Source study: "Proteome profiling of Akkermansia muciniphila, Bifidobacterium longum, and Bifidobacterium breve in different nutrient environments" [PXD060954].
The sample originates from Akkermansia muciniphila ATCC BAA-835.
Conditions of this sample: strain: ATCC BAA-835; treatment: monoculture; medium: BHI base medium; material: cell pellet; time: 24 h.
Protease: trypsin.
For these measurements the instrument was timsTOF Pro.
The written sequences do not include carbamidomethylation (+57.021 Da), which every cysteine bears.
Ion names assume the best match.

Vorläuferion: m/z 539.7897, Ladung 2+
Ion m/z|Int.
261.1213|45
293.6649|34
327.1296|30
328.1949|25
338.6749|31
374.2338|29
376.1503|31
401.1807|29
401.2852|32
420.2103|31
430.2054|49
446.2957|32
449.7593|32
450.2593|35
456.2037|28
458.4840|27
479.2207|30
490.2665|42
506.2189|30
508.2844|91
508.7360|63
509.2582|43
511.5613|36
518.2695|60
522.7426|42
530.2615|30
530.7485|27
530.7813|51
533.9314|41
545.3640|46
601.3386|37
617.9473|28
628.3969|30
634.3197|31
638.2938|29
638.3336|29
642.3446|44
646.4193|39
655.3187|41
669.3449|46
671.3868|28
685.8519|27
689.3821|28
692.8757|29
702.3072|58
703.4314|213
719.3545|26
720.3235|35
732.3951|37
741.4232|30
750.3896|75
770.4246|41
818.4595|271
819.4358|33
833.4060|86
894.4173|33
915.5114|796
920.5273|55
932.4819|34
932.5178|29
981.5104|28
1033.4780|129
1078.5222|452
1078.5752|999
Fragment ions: 446.2957 -> y4, 545.3640 -> y5, 646.4193 -> y6, 703.4314 -> y7, 818.4595 -> y8, 915.5114 -> y9, 261.1213 -> b2, 376.1503 -> b3, 720.3235 -> b7, 833.4060 -> b8, 932.4819 -> b9, 628.3969 -> y6-18, 702.3072 -> b7-18, 530.7813 -> precursor-18^2+, 1078.5752 -> precursor
Rank 1: YPDGTVSLVK 0.99
Mods: none | Formula: C49H79N11O16 | Calculated mass: 1077.5706 Da | Precursor mass error: -5.4 ppm | Source protein: Putative beta-lactamase-inhibitor-like PepSY-like domain-containing protein (Amuc_0895, B2UQJ3) | Residues: 73-82 | Observed mass: 1077.565 Da | Termini: one end was not made by the enzyme | Order not shown by the fragments: none